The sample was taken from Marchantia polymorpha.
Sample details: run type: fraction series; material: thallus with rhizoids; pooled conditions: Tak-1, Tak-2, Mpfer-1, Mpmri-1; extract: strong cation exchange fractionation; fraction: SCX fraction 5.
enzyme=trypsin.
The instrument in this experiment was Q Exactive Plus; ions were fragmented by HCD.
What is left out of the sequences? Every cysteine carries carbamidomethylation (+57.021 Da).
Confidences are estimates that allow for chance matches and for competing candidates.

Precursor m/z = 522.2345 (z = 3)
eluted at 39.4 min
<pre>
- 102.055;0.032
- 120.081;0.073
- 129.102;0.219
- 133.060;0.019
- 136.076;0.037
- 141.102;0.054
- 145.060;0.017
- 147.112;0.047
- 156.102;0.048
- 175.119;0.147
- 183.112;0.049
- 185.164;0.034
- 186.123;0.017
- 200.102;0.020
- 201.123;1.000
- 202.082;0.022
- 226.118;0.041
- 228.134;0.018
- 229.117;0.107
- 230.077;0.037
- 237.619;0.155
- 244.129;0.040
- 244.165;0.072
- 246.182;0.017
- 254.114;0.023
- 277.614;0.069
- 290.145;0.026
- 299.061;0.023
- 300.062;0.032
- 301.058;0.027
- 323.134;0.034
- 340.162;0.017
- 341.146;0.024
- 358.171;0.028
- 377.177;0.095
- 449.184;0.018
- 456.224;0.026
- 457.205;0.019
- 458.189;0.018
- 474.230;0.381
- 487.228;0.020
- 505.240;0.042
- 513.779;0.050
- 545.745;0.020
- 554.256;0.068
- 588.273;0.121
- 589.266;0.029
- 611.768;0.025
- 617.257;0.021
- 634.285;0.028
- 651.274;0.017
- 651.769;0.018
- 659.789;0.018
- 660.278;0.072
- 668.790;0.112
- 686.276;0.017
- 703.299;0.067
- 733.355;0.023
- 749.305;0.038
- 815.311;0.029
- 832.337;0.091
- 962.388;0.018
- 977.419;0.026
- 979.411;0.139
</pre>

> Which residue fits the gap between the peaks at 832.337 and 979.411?
Measured gap 147.074 versus residue mass 147.068: a match to phenylalanine (F).

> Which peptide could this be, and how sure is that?
DINDKFEDNPSDR
Conf.: high

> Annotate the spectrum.
201.123 (a(2)) | 474.230 (y(4)) | 237.619 (y(4)^2+) | 175.119 (y(1)) | 979.411 (y(8)) | 588.273 (y(5)) | 668.790 (y(11)^2+) | 229.117 (b(2)) | 377.177 (y(3)) | 832.337 (y(7)) | 120.081 (imm F) | 660.278 (y(11)-NH3^2+) | 554.256 (y(9)^2+) | 703.299 (y(6)) | 505.240 (int NDKF) | 244.129 (int DK) | 230.077 (int ND) | 102.055 (imm E) | 815.311 (y(7)-NH3) | 358.171 (b(6)-H2O^2+) | 456.224 (y(4)-H2O) | 290.145 (y(2)) | 977.419 (b(8)) | 611.768 (y(10)^2+) | 733.355 (b(6)) | 202.082 (int ND-CO) | 545.745 (y(9)-NH3^2+) | 457.205 (y(4)-NH3) | 228.134 (int IN) | 962.388 (y(8)-NH3) | 458.189 (b(4)) | 659.789 (y(11)-H2O^2+) | 686.276 (y(6)-NH3)

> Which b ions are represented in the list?
b2, b4, b6 and b8.

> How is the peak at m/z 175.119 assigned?
mz=175.119; ion=y(1); description=the last residue (R), charge 1+

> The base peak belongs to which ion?
mz=201.123; ion=a(2); description=the first 2 residues (DI), charge 1+, minus CO

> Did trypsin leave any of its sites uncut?
1 missed, following K5.